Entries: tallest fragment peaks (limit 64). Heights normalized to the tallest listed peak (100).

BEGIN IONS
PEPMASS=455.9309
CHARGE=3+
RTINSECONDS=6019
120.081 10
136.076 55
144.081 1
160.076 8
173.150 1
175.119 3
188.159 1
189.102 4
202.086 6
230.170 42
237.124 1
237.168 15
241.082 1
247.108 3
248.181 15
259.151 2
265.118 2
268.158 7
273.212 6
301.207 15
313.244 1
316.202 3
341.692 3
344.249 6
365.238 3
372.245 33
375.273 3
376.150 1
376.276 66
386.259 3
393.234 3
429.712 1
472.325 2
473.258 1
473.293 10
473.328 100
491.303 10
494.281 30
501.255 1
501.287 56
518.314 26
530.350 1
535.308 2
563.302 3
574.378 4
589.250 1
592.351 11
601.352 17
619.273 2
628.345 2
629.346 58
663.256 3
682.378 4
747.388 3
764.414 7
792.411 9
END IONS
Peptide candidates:
  [TMT6plex]-AAEQYTPK[TMT6plex] (firm)
Formula: C56[13C]8H102N12[15N]2O18
Precursor error: +0.2 ppm
Bonds covered: 7 of 7
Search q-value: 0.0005
Species: Homo sapiens
Order not fixed by the main ion series: none
Assignments: 473.328 y2, 376.276 y1, 629.346 b4, 501.287 b3, 136.076 Y immonium, 230.170 intact tag, 372.245 b2, 601.352 a4, 237.168 y2++, 301.207 b1, 473.293 a3, 792.411 b5, 764.414 a5, 273.212 a1, 344.249 a2, 574.378 y3, 247.108 YT-H2O internal, 265.118 YT internal, 237.124 YT-CO internal

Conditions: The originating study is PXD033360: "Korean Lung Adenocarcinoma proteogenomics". The biological source of the sample is Homo sapiens. Recorded for this sample: material: lung tissue; clinical group: never-smoker lung adenocarcinoma without EGFR or ALK alteration; extract: tryptic peptides, high-pH reversed-phase fraction, global proteome; fraction: 12. The digest was prepared with trypsin. Setup: Q Exactive, HCD.